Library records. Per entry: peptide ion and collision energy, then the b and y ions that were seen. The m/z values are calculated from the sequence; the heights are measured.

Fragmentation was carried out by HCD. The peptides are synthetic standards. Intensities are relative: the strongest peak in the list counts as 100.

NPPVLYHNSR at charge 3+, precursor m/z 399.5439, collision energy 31
1) [175.119:17] (y1)
2) [212.103:10] (b2)
3) [257.130:18] (y4^2)
4) [262.151:8] (y2)
5) [338.662:15] (y5^2)
6) [376.194:31] (y3)
7) [395.204:25] (y6^2)
8) [408.224:4] (b4)
9) [444.738:21] (y7^2)
10) [468.240:1] (b8^2)
11) [493.264:100] (y8^2)
12) [513.253:38] (y4)
13) [521.308:1] (b5)
14) [541.791:7] (y9^2)
15) [676.316:30] (y5)
16) [789.400:42] (y6)
17) [888.469:10] (y7)
18) [985.521:1] (y8)

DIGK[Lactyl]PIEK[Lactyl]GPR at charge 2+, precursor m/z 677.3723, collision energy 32
1) [175.119:2] (y1)
2) [229.118:21] (b2)
3) [272.172:1] (y2)
4) [286.140:3] (b3)
5) [329.193:3] (y3)
6) [386.222:1] (y6^2)
7) [434.748:12] (y7^2)
8) [486.256:6] (b4)
9) [529.309:5] (y4)
10) [534.806:2] (y8^2)
11) [563.317:1] (y9^2)
12) [583.309:1] (b5)
13) [658.352:5] (y5)
14) [696.393:1] (b6)
15) [771.436:3] (y6)
16) [825.435:1] (b7)
17) [868.489:100] (y7)
18) [1025.551:1] (b8)
19) [1068.605:1] (y8)
20) [1125.626:8] (y9)
21) [1238.710:1] (y10)

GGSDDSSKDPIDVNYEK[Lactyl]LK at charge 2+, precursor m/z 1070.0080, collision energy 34
1) [147.113:13] (y1)
2) [260.197:22] (y2)
3) [460.313:44] (y3)
4) [519.168:8] (b6)
5) [587.747:9] (b12^2)
6) [589.356:20] (y4)
7) [637.281:9] (b13^2)
8) [752.419:19] (y5)
9) [849.322:85] (b9)
10) [866.462:33] (y6)
11) [911.957:12] (y15^2)
12) [965.530:31] (y7)
13) [1059.459:18] (b11)
14) [1080.557:20] (y8)
15) [1174.486:25] (b12)
16) [1193.641:10] (y9)
17) [1273.554:13] (b13)
18) [1290.694:100] (y10)
19) [1387.597:12] (b14)
20) [1405.721:31] (y11)

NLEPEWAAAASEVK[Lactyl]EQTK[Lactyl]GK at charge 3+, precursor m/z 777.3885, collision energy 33
1) [147.113:23] (y1)
2) [204.134:48] (y2)
3) [228.134:100] (b2)
4) [357.177:77] (b3)
5) [404.250:42] (y3)
6) [481.761:17] (y7^2)
7) [505.298:53] (y4)
8) [531.295:9] (y8^2)
9) [583.272:6] (b5)
10) [633.357:37] (y5)
11) [762.399:86] (y6)
12) [769.352:16] (b6)
13) [840.389:26] (b7)
14) [911.426:18] (b8)
15) [962.515:97] (y7)
16) [982.463:15] (b9)
17) [1053.500:11] (b10)
18) [1061.584:47] (y8)
19) [1190.626:22] (y9)
20) [1277.658:58] (y10)
21) [1348.695:42] (y11)
22) [1419.733:23] (y12)
23) [1490.770:26] (y13)
24) [1561.807:8] (y14)

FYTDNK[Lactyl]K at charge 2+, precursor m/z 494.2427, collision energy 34
1) [147.113:23] (y1)
2) [311.139:12] (b2)
3) [347.229:17] (y2)
4) [421.190:4] (b6^2)
5) [461.272:22] (y3)
6) [576.299:16] (y4)
7) [677.346:100] (y5)
8) [840.410:27] (y6)

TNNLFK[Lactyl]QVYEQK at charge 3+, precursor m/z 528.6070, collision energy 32
1) [138.089:1] (y2^2)
2) [147.113:100] (y1)
3) [216.098:75] (b2)
4) [275.171:22] (y2)
5) [330.141:58] (b3)
6) [395.708:1] (b6^2)
7) [404.214:24] (y3)
8) [443.225:19] (b4)
9) [497.764:21] (y7^2)
10) [567.277:25] (y4)
11) [571.298:5] (y8^2)
12) [590.293:8] (b5)
13) [666.346:19] (y5)
14) [719.354:2] (b11^2)
15) [741.883:2] (y11^2)
16) [790.409:11] (b6)
17) [794.404:10] (y6)
18) [994.520:2] (y7)
19) [1017.536:1] (b8)
20) [1141.589:4] (y8)

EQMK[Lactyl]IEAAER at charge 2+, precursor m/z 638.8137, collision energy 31
1) [175.119:40] (y1)
2) [258.108:33] (b2)
3) [304.162:11] (y2)
4) [375.199:15] (y3)
5) [444.743:1] (y7^2)
6) [446.236:29] (y4)
7) [551.758:7] (b9^2)
8) [574.292:7] (y9^2)
9) [575.278:81] (y5)
10) [589.265:2] (b4)
11) [688.362:100] (y6)
12) [702.349:3] (b5)
13) [831.392:1] (b6)
14) [888.479:36] (y7)
15) [973.466:2] (b8)
16) [1019.519:37] (y8)

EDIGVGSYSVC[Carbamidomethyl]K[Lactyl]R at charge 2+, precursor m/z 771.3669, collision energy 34
1) [175.119:90] (y1)
2) [245.077:100] (b2)
3) [358.161:10] (b3)
4) [375.235:15] (y2)
5) [415.182:37] (b4)
6) [514.251:8] (b5)
7) [1028.483:87] (y8)
8) [1184.573:66] (y10)

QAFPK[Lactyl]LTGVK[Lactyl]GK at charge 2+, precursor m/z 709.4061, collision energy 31
1) [147.113:30] (y1)
2) [200.103:57] (b2)
3) [204.134:27] (y2)
4) [331.198:3] (y6^2)
5) [347.171:48] (b3)
6) [404.250:22] (y3)
7) [444.224:6] (b4)
8) [458.250:6] (b8^2)
9) [536.324:92] (y9^2)
10) [560.340:24] (y5)
11) [609.858:18] (y10^2)
12) [636.353:3] (b11^2)
13) [644.340:3] (b5)
14) [661.388:21] (y6)
15) [757.424:6] (b6)
16) [774.472:28] (y7)
17) [915.493:1] (b8)
18) [974.588:7] (y8)
19) [1071.641:100] (y9)
20) [1218.709:25] (y10)